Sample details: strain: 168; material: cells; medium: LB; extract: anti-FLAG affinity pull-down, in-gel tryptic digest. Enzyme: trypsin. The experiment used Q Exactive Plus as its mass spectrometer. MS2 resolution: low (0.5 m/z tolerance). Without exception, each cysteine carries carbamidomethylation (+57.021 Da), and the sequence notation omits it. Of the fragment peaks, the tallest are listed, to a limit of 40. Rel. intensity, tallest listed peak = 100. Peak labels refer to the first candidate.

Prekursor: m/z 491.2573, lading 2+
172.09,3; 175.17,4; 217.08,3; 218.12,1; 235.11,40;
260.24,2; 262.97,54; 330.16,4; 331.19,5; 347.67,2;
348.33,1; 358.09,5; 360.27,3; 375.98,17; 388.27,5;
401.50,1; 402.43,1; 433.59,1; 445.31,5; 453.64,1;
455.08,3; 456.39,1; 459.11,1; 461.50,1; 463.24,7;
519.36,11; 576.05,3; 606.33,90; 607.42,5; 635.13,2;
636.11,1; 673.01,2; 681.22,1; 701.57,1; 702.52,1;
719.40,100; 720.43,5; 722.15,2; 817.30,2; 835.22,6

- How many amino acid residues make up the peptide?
  It contains 8 residues.

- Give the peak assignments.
  235.11 (a2), 262.97 (b2), 358.09 (b3-H2O), 360.27 (y6++), 375.98 (b3), 388.27 (y3), 445.31 (b4-H2O), 463.24 (b4), 519.36 (y4), 576.05 (b5-H2O), 606.33 (y5), 607.42 (y5 13C), 719.40 (y6), 720.43 (y6 13C), 817.30 (b7-H2O), 835.22 (b7)

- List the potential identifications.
  - DFISMQLK - 0.99